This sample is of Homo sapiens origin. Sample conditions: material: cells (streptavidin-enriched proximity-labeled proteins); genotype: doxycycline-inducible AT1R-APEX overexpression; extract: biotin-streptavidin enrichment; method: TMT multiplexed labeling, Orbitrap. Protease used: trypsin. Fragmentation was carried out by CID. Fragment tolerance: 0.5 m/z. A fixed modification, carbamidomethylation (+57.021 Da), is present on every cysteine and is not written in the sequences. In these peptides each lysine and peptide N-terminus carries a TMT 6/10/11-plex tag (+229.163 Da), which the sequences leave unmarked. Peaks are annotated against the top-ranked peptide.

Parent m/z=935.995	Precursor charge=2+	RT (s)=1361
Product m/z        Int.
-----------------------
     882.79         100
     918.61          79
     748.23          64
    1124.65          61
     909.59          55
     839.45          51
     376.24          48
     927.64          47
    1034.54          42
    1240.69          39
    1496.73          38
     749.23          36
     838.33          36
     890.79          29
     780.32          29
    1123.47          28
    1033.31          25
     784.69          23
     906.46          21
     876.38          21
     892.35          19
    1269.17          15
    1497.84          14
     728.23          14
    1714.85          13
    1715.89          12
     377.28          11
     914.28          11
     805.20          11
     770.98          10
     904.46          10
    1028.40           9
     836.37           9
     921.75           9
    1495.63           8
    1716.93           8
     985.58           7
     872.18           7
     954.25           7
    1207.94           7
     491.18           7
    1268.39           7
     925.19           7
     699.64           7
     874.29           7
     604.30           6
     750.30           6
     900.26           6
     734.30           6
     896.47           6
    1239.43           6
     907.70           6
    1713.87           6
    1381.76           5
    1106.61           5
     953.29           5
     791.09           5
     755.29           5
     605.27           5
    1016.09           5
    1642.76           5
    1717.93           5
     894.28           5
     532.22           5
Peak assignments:
y1	376.24
y1 iso1	377.28
y2	491.18
b3	532.22
y3	604.30
y4-NH3	734.30
b5	748.23
b5 iso1	749.23
y12^2	770.98
b6	805.20
y5	838.33
b7-H2O	900.26
y6	953.29
b8	1033.31
y8-NH3	1106.61
y8	1123.47
a10	1239.43
b12	1495.63
Proposed peptide: TSNTDGIDSFLDK, 99%
Modifications: only the fixed ones
Formula: C75[13C]8H133N17[15N]2O29
Monoisotopic mass: 1869.9726 Da
Intensity explained: 27%